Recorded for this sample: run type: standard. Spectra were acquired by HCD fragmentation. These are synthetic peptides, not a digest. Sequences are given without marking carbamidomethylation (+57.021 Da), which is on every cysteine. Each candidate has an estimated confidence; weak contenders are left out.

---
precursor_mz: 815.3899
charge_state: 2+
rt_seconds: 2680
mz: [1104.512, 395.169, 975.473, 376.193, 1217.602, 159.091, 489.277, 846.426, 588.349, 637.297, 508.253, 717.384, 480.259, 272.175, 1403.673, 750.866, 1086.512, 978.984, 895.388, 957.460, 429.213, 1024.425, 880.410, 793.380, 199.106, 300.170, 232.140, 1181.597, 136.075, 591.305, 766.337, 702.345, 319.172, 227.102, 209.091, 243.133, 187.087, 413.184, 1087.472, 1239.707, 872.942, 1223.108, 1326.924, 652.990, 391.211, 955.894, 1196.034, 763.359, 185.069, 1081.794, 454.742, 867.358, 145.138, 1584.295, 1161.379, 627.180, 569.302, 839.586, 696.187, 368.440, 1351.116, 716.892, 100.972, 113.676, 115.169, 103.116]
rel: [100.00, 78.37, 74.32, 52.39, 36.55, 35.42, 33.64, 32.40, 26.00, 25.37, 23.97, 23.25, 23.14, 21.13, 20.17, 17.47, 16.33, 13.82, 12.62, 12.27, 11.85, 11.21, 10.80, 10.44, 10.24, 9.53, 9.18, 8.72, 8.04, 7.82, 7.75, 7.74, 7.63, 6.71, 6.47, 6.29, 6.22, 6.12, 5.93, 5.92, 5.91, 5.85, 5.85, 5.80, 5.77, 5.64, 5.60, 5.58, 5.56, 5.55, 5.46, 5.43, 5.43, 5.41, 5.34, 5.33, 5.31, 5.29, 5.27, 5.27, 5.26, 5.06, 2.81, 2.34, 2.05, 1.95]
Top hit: EPWLEEEEVLGSGR - 0.99
Mods: none; Molecular formula: C71H108N18O26; Precursor error: -1.8 ppm; Neutral mass: 1628.765 Da
Assigned peaks:
imm. W	159.091
a2+	199.106
b2-H2O+	209.091
b2+	227.102
y2+	232.140
int(LE)	243.133
int(WL-CO)	272.175
int(WL)	300.170
y3+	319.172
y4+	376.193
b3-H2O+	395.169
b3+	413.184
int(WLE)	429.213
y5+	489.277
b4-H2O+	508.253
y6+	588.349
b5-H2O+	637.297
y12++	702.345
y7+	717.384
y13++	750.866
b6-H2O+	766.337
y8+	846.426
b7-H2O+	895.388
y9-H2O+	957.460
y9+	975.473
b8-H2O+	1024.425
y10-H2O+	1086.512
y10-NH3+	1087.472
y10+	1104.512
y11+	1217.602
y12+	1403.673